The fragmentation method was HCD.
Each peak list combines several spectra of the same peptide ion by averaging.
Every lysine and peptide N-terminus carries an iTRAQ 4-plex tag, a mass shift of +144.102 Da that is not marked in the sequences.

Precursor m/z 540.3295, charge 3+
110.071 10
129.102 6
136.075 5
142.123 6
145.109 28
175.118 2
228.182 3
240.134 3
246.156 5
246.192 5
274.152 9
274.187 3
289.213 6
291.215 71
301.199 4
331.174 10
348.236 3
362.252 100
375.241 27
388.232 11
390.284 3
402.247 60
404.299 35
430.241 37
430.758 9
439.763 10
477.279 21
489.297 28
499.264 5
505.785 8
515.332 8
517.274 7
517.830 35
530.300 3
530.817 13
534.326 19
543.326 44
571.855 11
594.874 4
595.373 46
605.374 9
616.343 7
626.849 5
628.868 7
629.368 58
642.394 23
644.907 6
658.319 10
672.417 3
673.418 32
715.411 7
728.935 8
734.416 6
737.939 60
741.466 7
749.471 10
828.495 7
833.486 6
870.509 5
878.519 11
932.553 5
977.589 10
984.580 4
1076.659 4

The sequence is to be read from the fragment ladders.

The precursor has m/z 540.3295 and charge 3+, which gives a neutral mass of 1617.967 Da.

y ions read from the C-terminal end; the starting point is water plus a proton (19.018):
y1 291.215: +272.197 = K(+144.10)
y2 362.252: +71.037 = A
y3 477.279: +115.027 = D
y4 749.471: +272.192 = K(+144.10)
y5 878.519: +129.048 = E
y6 977.589: +99.070 = V
y7 1076.659: +99.070 = V
Step from the final y ion to the whole peptide (MH+): 542.31 = an open gap

In the b series, reading runs from the N-terminus and begins at a proton (1.007):
b1 274.152: +273.145 = E with the terminal +144.10
b2 331.174: +57.022 = G
b3 430.241: +99.067 = V
b4 543.326: +113.085 = L/I
b5 642.394: +99.068 = V
b6 741.466: +99.072 = V
b7 870.509: +129.043 = E

We match the spectrum to EGVIVVEKDAK, calculated mass 1617.967 Da. These steps cannot tell L from I.

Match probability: 99%
Annotated peaks: 362.252 -> y2, 291.215 -> y1, 402.247 -> a3, 629.368 -> b9^2, 595.373 -> y8^2, 543.326 -> b4, 430.241 -> b3, 673.418 -> y10^2, 145.109 -> whole tag, 489.297 -> y6^2, 375.241 -> y4^2, 642.394 -> b5, 477.279 -> y3, 534.326 -> precursor-H2O^3, 388.232 -> KD internal, 571.855 -> b8^2, 878.519 -> y5, 749.471 -> y4, 331.174 -> b2, 977.589 -> y6, 439.763 -> y5^2, 430.758 -> y5-H2O^2, 274.152 -> b1, 515.332 -> a4, 616.343 -> VEKD internal, 517.274 -> EKD internal, 741.466 -> b6, 644.907 -> y9^2, 870.509 -> b7, 246.156 -> a1, 499.264 -> EKD-H2O internal, 1076.659 -> y7, 274.187 -> y1-NH3